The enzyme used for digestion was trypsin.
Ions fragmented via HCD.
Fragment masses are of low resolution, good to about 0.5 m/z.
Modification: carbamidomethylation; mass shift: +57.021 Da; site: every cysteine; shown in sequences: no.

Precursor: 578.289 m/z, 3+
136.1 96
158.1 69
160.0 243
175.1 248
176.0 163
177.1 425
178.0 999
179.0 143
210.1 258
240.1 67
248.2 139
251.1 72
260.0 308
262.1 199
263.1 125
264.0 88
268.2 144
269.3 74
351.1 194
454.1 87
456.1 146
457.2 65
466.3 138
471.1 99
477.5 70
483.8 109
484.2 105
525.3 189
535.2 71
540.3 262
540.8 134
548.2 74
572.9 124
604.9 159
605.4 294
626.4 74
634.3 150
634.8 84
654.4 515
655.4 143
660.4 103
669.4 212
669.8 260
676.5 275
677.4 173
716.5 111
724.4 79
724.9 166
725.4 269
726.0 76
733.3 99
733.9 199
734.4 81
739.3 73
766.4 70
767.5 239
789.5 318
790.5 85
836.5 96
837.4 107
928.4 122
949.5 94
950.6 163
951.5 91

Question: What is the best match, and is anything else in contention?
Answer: [Gln->pyro-Glu]-QRQEELCLARQYR
Probability correct: 99%

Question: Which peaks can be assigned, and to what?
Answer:
136.1  imm. Y
158.1  y1-NH3
175.1  y1
240.1  a2
251.1  b2-NH3
268.2  b2
466.3  y3
483.8  y7^2
525.3  b4
540.3  y8^2
604.9  y9^2
626.4  a5
634.3  b10^2
654.4  b5
655.4  b5 isotope
669.8  y10^2
676.5  y5-NH3
724.4  y11-H2O^2
733.3  y11^2
767.5  b6
789.5  y6-NH3
790.5  y6-NH3 isotope

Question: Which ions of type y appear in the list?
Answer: y1, y3, y7, y8, y9, y10 and y11.